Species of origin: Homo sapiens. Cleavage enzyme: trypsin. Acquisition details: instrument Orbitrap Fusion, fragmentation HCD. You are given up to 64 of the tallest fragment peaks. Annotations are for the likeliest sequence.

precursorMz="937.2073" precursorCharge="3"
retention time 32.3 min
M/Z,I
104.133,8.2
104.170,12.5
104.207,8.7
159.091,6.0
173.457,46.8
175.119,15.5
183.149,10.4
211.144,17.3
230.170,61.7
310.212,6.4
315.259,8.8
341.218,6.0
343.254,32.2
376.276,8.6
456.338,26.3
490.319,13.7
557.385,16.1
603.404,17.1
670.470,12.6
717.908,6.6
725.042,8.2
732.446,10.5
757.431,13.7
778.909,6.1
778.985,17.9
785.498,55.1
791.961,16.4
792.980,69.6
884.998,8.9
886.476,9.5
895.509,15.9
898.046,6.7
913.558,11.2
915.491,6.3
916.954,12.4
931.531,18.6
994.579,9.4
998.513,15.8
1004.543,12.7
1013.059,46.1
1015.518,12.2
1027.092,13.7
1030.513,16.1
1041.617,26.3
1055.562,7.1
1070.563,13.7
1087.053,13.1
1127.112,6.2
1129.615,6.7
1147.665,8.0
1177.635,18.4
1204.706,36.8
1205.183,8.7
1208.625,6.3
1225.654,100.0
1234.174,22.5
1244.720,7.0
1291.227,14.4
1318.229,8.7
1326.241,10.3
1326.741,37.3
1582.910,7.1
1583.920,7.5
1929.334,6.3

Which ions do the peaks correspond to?
1225.654 y10; 792.980 b9^2+; 230.170 tag ion; 785.498 b5; 1013.059 y14^2+; 343.254 b1; 456.338 b2; 1041.617 b7; 1234.174 y18^2+; 931.531 precursor-NH3^3+; 1177.635 y17^2+; 211.144 int(PI); 791.961 y11^2+; 557.385 b3; 175.119 y1; 1027.092 b13^2+; 757.431 y6; 1070.563 y15^2+; 1004.543 y14-NH3^2+; 670.470 b4; 1015.518 y8; 913.558 b6; 183.149 int(PI-CO); 886.476 y7; 884.998 y12^2+; 315.259 a1; 1147.665 b15^2+; 1583.920 y11 M+1; 1582.910 y11; 898.046 b11^2+; 1208.625 y10-NH3; 1127.112 y16^2+; 159.091 immonium W

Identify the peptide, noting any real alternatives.
(+229.16)-LITIN(+0.98)QQWK(+229.16)PIEELQNVQR, very high